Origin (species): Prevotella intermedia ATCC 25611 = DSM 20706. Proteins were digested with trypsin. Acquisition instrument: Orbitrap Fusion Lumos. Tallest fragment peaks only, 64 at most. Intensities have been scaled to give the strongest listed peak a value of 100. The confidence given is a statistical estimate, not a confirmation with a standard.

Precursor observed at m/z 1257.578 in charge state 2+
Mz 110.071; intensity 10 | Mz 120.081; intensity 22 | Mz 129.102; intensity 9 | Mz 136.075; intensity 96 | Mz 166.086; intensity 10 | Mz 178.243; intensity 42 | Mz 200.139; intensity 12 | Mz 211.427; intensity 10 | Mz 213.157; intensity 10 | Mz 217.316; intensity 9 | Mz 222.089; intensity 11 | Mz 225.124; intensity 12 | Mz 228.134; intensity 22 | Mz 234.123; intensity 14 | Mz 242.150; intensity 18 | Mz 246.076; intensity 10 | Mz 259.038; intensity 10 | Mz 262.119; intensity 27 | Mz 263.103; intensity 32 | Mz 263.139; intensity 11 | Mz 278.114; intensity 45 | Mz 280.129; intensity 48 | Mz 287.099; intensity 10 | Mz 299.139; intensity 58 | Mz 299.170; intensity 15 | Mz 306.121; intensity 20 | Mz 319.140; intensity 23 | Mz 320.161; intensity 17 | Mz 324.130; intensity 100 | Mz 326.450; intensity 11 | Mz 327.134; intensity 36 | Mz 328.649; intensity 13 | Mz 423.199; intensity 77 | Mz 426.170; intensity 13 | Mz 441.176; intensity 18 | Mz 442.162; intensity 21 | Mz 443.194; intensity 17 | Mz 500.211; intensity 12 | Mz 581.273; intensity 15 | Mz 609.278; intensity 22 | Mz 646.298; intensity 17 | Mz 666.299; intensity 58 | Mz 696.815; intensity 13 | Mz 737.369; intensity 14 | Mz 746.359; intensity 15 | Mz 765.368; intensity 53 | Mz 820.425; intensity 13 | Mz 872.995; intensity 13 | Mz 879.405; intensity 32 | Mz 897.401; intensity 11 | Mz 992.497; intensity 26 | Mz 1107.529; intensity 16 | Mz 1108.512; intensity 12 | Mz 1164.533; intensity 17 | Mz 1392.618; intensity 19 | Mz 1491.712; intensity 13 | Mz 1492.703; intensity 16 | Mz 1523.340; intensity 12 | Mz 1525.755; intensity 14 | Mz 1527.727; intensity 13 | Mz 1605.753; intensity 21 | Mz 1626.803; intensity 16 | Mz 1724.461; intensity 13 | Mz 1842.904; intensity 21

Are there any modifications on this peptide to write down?
No, there is none to report.

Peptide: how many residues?
22 residues long.

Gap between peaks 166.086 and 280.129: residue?
The two peaks differ by 114.043; this matches asparagine (N), residue mass 114.043.

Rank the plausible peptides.
DAHVWGVNLDGNNVNFGVYYNF
Certainty: 99%

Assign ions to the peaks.
324.130 [b3], 136.075 [Imm-Y], 423.199 [b4], 299.139 [YY-CO internal], 666.299 [b6], 765.368 [b7], 280.129 [y2], 278.114 [YN internal], 327.134 [YY internal], 879.405 [b8], 263.103 [y2-NH3], 262.119 [y2-H2O], 992.497 [b9], 319.140 [NFG internal], 609.278 [b5], 120.081 [Imm-F], 228.134 [NL internal], 1605.753 [b15], 306.121 [b3-H2O], 1392.618 [b13], 441.176 [YYN internal], 443.194 [y3], 1164.533 [b11], 320.161 [GVY internal], 1107.529 [b10], 1492.703 [b14 iso1], 746.359 [b14++], 737.369 [a7], 696.815 [b13++], 426.170 [y3-NH3], 1491.712 [b14], 200.139 [NL-CO internal], 263.139 [VY internal], 166.086 [y1], 110.071 [Imm-H], 287.099 [DGN internal]

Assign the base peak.
The ion at m/z 324.130 is b3, corresponding to the first 3 residues (DAH), charge 1+.